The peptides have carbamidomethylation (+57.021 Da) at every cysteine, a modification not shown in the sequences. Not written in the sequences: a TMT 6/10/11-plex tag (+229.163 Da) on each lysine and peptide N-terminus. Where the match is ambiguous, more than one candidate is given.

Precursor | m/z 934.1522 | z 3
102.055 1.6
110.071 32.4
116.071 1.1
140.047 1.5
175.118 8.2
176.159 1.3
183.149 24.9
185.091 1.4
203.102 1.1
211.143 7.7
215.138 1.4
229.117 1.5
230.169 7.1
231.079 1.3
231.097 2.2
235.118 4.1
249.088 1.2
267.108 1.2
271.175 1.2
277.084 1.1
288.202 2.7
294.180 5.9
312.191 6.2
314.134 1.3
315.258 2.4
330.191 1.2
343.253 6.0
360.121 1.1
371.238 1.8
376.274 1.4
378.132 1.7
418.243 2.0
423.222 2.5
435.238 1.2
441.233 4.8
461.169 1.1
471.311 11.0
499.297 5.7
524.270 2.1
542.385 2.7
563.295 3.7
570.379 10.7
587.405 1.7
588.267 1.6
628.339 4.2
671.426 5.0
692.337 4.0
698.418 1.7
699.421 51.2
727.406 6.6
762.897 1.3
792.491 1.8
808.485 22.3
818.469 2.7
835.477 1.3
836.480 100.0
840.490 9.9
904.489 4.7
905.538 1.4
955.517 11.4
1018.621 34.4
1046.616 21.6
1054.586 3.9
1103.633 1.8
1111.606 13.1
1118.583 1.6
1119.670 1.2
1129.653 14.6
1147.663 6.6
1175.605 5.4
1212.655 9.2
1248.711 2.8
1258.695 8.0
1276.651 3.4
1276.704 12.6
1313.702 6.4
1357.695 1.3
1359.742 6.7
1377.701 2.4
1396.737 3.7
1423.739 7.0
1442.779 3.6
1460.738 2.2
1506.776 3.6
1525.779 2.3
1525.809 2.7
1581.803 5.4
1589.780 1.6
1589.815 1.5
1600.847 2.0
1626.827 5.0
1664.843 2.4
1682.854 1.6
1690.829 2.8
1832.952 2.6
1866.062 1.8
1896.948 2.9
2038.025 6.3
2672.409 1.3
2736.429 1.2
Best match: LQVEHPITEM[Oxidation]TTGVDIVEQM[Oxidation]IR, very high
Elemental formula: C117[13C]4H203N30[15N]O40S2; Monoisotopic mass: 2799.4350 Da; Matched intensity: 91%; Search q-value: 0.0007; Organism: Nematostella vectensis; Observed mass: 2799.435 Da
Peaks accounted for: 102.055: Imm-E, 110.071: Imm-H, 175.118: y1, 183.149: internal-PI-CO, 185.091: internal-TT-H2O, 203.102: internal-TT, 211.143: internal-PI, 215.138: internal-IT, 229.117: internal-VE, 230.169: intact tag, 231.079: internal-M[Oxidation]T-H2O, 231.097: internal-TE, 235.118: internal-HP, 249.088: internal-M[Oxidation]T, 267.108: internal-EH, 271.175: y2-NH3, 277.084: internal-EM[Oxidation], 288.202: y2, 294.180: internal-PIT-H2O, 312.191: internal-PIT, 315.258: a1, 343.253: b1, 360.121: internal-TEM[Oxidation]-H2O, 371.238: y3-CH4SO, 378.132: internal-TEM[Oxidation], 435.238: y3, 441.233: internal-PITE, 471.311: b2, 499.297: y4-CH4SO, 542.385: a3, 563.295: y4, 570.379: b3, 588.267: internal-PITEM[Oxidation], 628.339: y5-CH4SO, 671.426: a4, 692.337: y5, 699.421: b4, 727.406: y6-CH4SO, 762.897: b11++, 808.485: a5, 818.469: b5-H2O, 836.480: b5, 840.490: y7-CH4SO, 904.489: y7, 955.517: y8-CH4SO, 1018.621: a7, 1046.616: b7, 1054.586: y9-CH4SO, 1111.606: y10-CH4SO, 1118.583: y9, 1119.670: a8, 1129.653: b8-H2O, 1147.663: b8, 1175.605: y10, 1212.655: y11-CH4SO, 1248.711: a9, 1258.695: b9-H2O, 1276.651: y11, 1276.704: b9, 1313.702: y12-CH4SO, 1359.742: b10-CH4SO, 1377.701: y12, 1423.739: b10, 1460.738: y13-CH4SO, 1506.776: b11-H2O, 1589.780: y14-CH4SO, 1664.843: b13-H2O, 1682.854: b13, 1690.829: y15-CH4SO, 1832.952: b15-CH4SO, 1896.948: b15, 2038.025: y18-CH4SO

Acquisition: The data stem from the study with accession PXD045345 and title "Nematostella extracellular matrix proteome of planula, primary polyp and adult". Derived from Nematostella vectensis. Conditions of this sample: material: decellularized mesoglea (extracellular matrix). Enzymatic digestion was performed using trypsin. The spectra were recorded on Q Exactive.